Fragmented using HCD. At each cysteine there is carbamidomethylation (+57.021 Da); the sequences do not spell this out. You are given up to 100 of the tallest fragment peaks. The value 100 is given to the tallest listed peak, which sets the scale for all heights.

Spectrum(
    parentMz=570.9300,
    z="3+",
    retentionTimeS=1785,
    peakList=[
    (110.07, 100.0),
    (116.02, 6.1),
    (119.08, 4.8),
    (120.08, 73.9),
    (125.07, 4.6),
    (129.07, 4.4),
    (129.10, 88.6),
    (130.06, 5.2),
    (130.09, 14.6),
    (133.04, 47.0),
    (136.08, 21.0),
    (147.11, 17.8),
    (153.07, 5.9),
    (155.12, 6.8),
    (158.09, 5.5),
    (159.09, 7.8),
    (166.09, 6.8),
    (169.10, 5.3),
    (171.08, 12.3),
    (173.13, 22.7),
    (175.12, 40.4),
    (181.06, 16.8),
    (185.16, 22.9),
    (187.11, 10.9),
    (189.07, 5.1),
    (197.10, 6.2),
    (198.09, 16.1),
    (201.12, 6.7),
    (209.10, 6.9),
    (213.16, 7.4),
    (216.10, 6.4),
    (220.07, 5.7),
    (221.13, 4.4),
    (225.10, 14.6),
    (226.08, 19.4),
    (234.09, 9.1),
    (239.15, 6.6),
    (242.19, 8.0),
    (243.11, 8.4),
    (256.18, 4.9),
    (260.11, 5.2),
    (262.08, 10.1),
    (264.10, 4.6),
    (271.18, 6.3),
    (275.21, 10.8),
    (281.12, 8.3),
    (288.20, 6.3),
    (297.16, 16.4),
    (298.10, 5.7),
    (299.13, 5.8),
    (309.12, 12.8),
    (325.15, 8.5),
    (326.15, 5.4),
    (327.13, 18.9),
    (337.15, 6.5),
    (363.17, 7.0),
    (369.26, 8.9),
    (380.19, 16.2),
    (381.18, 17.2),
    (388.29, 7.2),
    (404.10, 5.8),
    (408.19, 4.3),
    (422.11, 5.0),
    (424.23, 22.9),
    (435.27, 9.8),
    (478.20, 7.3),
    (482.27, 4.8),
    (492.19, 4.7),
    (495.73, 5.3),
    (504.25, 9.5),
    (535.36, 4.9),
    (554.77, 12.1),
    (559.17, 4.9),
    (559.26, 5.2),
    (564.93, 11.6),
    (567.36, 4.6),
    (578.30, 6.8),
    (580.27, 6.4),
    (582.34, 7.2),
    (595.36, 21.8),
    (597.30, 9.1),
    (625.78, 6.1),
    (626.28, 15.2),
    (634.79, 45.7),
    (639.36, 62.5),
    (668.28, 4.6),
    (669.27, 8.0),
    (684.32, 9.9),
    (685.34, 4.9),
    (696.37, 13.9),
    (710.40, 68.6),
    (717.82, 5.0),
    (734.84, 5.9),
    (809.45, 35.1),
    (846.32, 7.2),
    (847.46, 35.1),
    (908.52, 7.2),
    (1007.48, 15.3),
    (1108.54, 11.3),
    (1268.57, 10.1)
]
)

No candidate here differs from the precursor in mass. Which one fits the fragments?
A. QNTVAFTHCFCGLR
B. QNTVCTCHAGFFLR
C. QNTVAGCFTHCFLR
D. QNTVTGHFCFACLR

Candidate B: QNTVCTCHAGFFLR.

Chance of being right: 0.90
Peak assignments: immonium H (110.07) | immonium F (120.08) | internal-AG (129.07) | immonium C(cam) (133.04) | y1-NH3 (158.09) | internal-TV-CO (173.13) | y1 (175.12) | internal-NT-H2O (198.09) | internal-TV (201.12) | internal-HA (209.10) | internal-NT (216.10) | b2-H2O (225.10) | b2-NH3 (226.08) | internal-CT-CO (234.09) | b2 (243.11) | internal-VC (260.11) | internal-CT (262.08) | y2-NH3 (271.18) | y2 (288.20) | internal-CH (298.10) | b3-H2O (326.15) | b3-NH3 (327.13) | internal-CTC-H2O (404.10) | internal-CTC (422.11) | y7²⁺ (424.23) | y3 (435.27) | b8-H2O²⁺ (492.19) | y8-NH3²⁺ (495.73) | y8²⁺ (504.25) | y9²⁺ (554.77) | internal-CTCH (559.17) | precursor-H2O³⁺ (564.93) | y4 (582.34) | y10-H2O²⁺ (625.78) | y10-NH3²⁺ (626.28) | y10²⁺ (634.79) | y5 (639.36) | y11²⁺ (684.32) | y6 (710.40) | y12²⁺ (734.84) | b7-H2O (846.32) | y7 (847.46) | y8 (1007.48) | y9 (1108.54) | y10 (1268.57)